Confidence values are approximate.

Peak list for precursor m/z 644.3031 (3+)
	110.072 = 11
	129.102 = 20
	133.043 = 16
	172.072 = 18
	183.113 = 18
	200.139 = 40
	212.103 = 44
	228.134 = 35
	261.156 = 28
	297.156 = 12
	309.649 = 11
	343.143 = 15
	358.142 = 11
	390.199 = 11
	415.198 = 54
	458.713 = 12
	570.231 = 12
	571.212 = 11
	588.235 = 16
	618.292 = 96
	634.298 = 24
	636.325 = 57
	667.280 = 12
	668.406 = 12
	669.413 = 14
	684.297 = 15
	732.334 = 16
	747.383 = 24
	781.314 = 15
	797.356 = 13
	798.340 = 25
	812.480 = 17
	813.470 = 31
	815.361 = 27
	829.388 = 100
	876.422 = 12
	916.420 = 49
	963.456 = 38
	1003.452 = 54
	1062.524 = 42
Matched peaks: 261.156 = y2 | 390.199 = y3 | 618.292 = y5 | 309.649 = y5++ | 732.334 = y6 | 829.388 = y7 | 415.198 = y7++ | 916.420 = y8 | 458.713 = y8++ | 1003.452 = y9 | 172.072 = b2 | 588.235 = b6 | 815.361 = b8 | 129.102 = y1-H2O | 570.231 = b6-H2O | 571.212 = b6-NH3 | 684.297 = b7-NH3 | 797.356 = b8-H2O | 798.340 = b8-NH3 | 200.139 = int(LN-CO) | 212.103 = int(PN) | 228.134 = int(LN) | 343.143 = int(NPM) | 358.142 = int(PME)
Peptide candidates:
#1 NGNTNSLNLSSPNPMENK - confident
Modifications: none
Error: +1.3 ppm
Bond coverage: 10 of 17
Protein: Trinucleotide repeat-containing gene 6B protein (TNRC6B, Q9UPQ9)
Measured neutral mass: 1929.887 Da
Residues the ladder does not order: N1-G2, N3-S6, L7-N8, P14-M15, N17-K18

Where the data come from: In terms of species, the sample is from Homo sapiens. Protein digestion was performed with trypsin. Peptide fragmentation: HCD.